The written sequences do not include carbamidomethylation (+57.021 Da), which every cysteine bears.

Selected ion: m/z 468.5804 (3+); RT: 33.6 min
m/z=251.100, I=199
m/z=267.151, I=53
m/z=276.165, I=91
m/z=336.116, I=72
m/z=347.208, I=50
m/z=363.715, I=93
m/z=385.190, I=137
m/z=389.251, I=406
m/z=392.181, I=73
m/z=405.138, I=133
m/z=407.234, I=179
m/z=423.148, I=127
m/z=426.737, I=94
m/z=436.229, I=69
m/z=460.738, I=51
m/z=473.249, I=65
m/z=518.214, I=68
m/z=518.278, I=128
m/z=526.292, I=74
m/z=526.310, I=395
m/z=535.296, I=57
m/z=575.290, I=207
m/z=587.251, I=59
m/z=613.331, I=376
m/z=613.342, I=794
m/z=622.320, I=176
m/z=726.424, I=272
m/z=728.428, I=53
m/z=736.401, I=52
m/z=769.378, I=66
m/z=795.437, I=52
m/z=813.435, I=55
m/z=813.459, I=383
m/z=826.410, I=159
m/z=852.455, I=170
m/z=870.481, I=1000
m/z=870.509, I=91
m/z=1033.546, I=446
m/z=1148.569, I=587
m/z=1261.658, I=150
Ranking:
1. AALDYGSLSHLTR | 99%
Calculated mass: 1402.7205 Da
Precursor mass error: -0.8 ppm
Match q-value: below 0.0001
Protein match: tRNA (cytidine(34)-2'-O)-methyltransferase (trmL, A0A0H3C4U6)
Protein positions: 46-58
Organism: Caulobacter vibrioides
Observed mass: 1402.719 Da
Order not shown by the fragments: T12-R13
Annotated peaks:
276.165  y2
363.715  y6++
389.251  y3
392.181  int(LDY)
407.234  y7++
423.148  int(DYGS)
426.737  y8-H2O++
526.310  y4
613.342  y5
622.320  y11-H2O++
726.424  y6
813.459  y7
870.481  y8
1033.546  y9
1148.569  y10
1261.658  y11

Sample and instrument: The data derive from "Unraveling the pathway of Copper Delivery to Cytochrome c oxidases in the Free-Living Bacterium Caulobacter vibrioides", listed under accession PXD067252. The specimen is from Caulobacter vibrioides NA1000. Sample details: strain: NA1000; material: whole cells. The peptides result from digestion with trypsin. The instrument in this experiment was timsTOF Pro.